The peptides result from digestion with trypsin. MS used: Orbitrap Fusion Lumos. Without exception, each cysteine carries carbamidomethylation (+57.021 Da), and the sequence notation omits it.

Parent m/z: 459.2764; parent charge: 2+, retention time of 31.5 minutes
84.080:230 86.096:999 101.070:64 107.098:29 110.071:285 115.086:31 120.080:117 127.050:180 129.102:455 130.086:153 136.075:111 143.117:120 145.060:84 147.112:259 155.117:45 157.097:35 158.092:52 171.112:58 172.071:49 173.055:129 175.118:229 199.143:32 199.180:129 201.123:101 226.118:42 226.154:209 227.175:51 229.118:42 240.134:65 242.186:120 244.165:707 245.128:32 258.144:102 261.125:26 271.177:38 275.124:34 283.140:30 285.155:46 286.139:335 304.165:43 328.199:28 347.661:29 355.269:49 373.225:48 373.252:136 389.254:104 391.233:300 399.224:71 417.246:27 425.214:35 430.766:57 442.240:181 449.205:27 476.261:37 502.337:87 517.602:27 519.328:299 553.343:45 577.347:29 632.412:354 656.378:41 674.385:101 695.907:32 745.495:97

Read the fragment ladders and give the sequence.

Precursor m/z 459.2764 at 2+ works out to 916.538 Da neutral mass.

In the y series, reading runs from the C-terminus and begins at water plus a proton (19.018):
y1 147.112: +128.094 = K
y2 244.165: +97.053 = P
y3 391.233: +147.068 = F
y4 519.328: +128.095 = K
y5 632.412: +113.084 = L/I
y6 745.495: +113.083 = L/I
MH+ minus the last y ion: 172.05 = a mass that would fit D + G

Series: b; read from: N-terminus; start: a proton (1.007):
b2 173.055: +172.048 = a mass that would fit D + G
b3 286.139: +113.084 = L/I
b4 399.224: +113.085 = L/I
b6 674.385: +275.161 = a mass that would fit F + K
How far from the last b ion to MH+ minus water? 225.15 = a mass that would fit K + P

Together the steps give <172.048>LLKFPK, with each open stretch written as its mass. Any L could be I.

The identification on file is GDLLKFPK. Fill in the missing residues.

The gap of 172.048 is GD, calculated 172.048.
Peptide mass: 916.538 Da (calculated).

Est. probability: 99%
Fragment assignments:
147.112 y1
244.165 y2
391.233 y3
519.328 y4
632.412 y5
745.495 y6
373.252 y6++
430.766 y7++
173.055 b2
286.139 b3
399.224 b4
674.385 b6
129.102 y1-H2O
130.086 y1-NH3
226.154 y2-H2O
373.225 y3-H2O
656.378 b6-H2O
145.060 a2
258.144 a3
199.180 internal LL-CO
201.123 internal DL-CO
227.175 internal LL
229.118 internal DL
242.186 internal LK
245.128 internal FP
355.269 internal LLK
389.254 internal LKF
502.337 internal LLKF
84.080 immonium K-NH3
86.096 immonium L/I
120.080 immonium F